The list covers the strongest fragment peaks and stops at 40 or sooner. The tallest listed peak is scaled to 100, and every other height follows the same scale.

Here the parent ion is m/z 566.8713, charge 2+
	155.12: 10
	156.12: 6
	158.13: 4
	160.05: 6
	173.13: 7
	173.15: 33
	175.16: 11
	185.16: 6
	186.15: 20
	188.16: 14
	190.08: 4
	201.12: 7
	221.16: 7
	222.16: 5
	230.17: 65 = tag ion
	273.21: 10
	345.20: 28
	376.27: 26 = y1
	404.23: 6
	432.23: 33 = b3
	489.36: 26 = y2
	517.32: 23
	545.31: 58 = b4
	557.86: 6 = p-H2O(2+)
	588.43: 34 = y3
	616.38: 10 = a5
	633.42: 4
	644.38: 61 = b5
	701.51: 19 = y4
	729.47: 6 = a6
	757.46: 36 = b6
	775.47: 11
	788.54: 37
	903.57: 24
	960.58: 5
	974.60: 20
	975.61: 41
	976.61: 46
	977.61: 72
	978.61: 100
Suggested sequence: RQFLVLK(+229.16) (90%)
Chemical formula: C51[13C]4H94N13[15N]O11
Calculated monoisotopic mass: 1131.7331 Da
Precursor error: -4.5 ppm
Matched intensity: 40%
Cleavages seen: 4 of 6

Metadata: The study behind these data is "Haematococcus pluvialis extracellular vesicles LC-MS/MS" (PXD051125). Recorded for this sample: organism: Haematococcus pluvialis; material: extracellular vesicles from culture medium; treatment: high light (350 µmol/m2/s) and sodium acetate (45 mM) stress; extract: exosome protein extraction kit, tryptic peptides; method: TMT labelling, HPLC fractionation, LC-MS/MS. Cleavage enzyme: trypsin.